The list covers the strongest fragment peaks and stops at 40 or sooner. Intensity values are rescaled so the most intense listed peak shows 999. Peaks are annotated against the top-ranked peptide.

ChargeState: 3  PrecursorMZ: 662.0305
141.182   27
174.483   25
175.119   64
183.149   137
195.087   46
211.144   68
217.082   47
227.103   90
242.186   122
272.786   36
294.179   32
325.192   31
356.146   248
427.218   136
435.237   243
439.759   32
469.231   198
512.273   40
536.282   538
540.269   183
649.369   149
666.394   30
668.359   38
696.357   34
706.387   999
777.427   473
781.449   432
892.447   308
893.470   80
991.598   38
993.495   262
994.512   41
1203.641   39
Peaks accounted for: 175.12 = y1 +R, 435.24 = y3 +PY, 536.28 = y4 +T, 649.37 = y5 +L, 325.19 = y5++, 706.39 = y6 +G, 777.43 = y7 +A, 892.45 = y8 +D, 993.50 = y9 +T, 1203.64 = y11 +PL, 242.19 = b2 +LK, 781.45 = b7, 439.76 = b8++ +P, 991.60 = b9 +L, 668.36 = b13++, 183.15 = PL-CO internal, 211.14 = PL internal, 217.08 = TD internal, 227.10 = PE internal, 356.15 = PEE internal, 427.22 = PLTD internal, 469.23 = PEEL internal, 540.27 = PEELA internal
Ranking:
1. LKPEELAPLTDAGLTPYR, probability 99%
Mods: none; Molecular formula: C90H146N22O28; Theoretical neutral mass: 1983.0677 Da; Intensity explained: 93%; Bond coverage: 11 of 17; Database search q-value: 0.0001; Protein match: NAD-dependent alcohol dehydrogenase (adh1, A0A060HGX4); Precursor neutral mass: 1983.070 Da

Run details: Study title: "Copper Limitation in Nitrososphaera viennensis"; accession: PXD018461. Origin (species): Nitrososphaera viennensis EN76. Experimental condition: strain: EN76; material: cells; treatment: copper limitation (TETA chelator); time: 13 days; extract: TRIzol protein extract. The digesting enzyme was trypsin. The mass spectrometer used for acquisition was Q Exactive Plus. Where isotope peaks gave a fragment's charge, it was converted to its singly charged m/z.